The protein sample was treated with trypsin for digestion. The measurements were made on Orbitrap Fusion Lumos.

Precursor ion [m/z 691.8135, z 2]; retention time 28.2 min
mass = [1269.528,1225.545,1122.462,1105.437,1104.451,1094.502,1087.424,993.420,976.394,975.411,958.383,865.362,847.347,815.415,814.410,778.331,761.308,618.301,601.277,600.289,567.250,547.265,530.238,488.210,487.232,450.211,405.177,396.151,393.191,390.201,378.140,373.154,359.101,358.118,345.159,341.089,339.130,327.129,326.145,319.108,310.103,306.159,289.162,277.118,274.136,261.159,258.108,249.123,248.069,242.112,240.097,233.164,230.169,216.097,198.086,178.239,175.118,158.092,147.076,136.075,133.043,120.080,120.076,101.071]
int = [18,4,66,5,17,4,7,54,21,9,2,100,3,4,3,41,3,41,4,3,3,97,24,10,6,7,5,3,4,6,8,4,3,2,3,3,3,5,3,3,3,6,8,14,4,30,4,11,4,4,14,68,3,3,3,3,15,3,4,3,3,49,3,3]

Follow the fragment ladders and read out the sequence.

Taking the precursor at m/z 691.8135 with its charge of 2+, we get a neutral mass of 1381.612 Da.

Here is the y series, read from the C-terminus and starting from water plus a proton (19.018):
y1 175.118: +156.100 = R
y2 306.159: +131.041 = M
y3 393.191: +87.032 = S
y4 450.211: +57.020 = G
y5 547.265: +97.054 = P
y6 618.301: +71.036 = A
y7 778.331: +160.030 = C(+57.02)
y8 865.362: +87.031 = S
y9 993.420: +128.058 = Q
y10 1122.462: +129.042 = E
y11 1269.528: +147.066 = F
Step from the final y ion to the whole peptide (MH+): 113.09 = L/I

b ladder, starting at 1.007 for a proton, read from the N-terminus:
b2 261.159: +260.152 = a gap that could be F + L/I
b3 390.201: +129.042 = E

Peptide match IFEQSC[Carbamidomethyl]APGSMR; calc. mass 1381.612 Da. Caveat: nothing in these steps tells L from I.

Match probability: 0.99
Interpreted peaks:
mz,ion
175.118,y1
306.159,y2
393.191,y3
450.211,y4
547.265,y5
618.301,y6
778.331,y7
865.362,y8
993.420,y9
1122.462,y10
1269.528,y11
261.159,b2
390.201,b3
158.092,y1-NH3
530.238,y5-NH3
600.289,y6-H2O
601.277,y6-NH3
761.308,y7-NH3
847.347,y8-H2O
975.411,y9-H2O
976.394,y9-NH3
488.210,y9-H2O²⁺
1104.451,y10-H2O
1105.437,y10-NH3
233.164,a2
198.086,internal-QS-H2O
216.097,internal-QS
240.097,internal-EQ-H2O
242.112,internal-PGS
248.069,internal-SC[Carbamidomethyl]
249.123,internal-FE-CO
258.108,internal-EQ
277.118,internal-FE
319.108,internal-SC[Carbamidomethyl]A
373.154,internal-PGSM
405.177,internal-FEQ
101.071,imm Q
120.080,imm F
133.043,imm C(cam)